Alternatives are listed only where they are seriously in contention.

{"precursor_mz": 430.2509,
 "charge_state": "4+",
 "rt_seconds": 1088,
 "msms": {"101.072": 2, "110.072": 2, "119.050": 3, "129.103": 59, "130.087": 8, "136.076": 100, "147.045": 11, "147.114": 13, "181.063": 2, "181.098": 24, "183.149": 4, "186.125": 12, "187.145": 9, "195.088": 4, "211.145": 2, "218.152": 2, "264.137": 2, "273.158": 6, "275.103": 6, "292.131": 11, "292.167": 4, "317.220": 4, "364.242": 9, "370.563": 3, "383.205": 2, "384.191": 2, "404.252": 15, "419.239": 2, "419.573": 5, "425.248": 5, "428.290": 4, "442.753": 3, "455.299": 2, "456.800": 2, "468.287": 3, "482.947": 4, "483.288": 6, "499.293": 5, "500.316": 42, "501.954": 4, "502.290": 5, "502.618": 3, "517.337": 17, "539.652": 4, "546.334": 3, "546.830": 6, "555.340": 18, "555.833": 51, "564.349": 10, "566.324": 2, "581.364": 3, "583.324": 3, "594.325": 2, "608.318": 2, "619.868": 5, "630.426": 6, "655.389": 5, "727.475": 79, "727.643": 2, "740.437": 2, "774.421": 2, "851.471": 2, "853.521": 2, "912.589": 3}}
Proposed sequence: TLGHAGALLERPGGVAAK
Reliability: 99%
Mods: none
Matched intensity: 29%
Neutral mass: 1716.974 Da
Explained peaks:
ion	m/z
y1	147.114
y2	218.152
y9++	442.753
y10++	499.293
y11++	555.833
y13++	619.868
y14++	655.389
y15+++	482.947
y16+++	501.954
y17+++	539.652
b7	608.318
y1-H2O	129.103
y1-NH3	130.087
y11-H2O++	546.830
a2	187.145
int. ERP	383.205
H immonium	110.072
y16+++ 13C	502.290
Another precursor seems to contribute: YQSGKPIISGLK [z=3] - b2 292.131, y3 317.220, y4 404.252, y5 517.337, y6 630.426, y7 727.475, b7 774.421, y9 912.589

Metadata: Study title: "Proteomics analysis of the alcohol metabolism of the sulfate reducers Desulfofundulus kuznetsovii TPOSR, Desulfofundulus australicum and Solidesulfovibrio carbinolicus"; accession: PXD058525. The sample: material: cells; genotype: wild type; treatment: electron donor: methanol; dose: 20 mM; medium: sulfate basal medium with cobalt and vitamin B12; time: mid-exponential phase. Proteolytic enzyme: trypsin. For these measurements the instrument was Orbitrap Exploris 480 and fragmentation was done by HCD.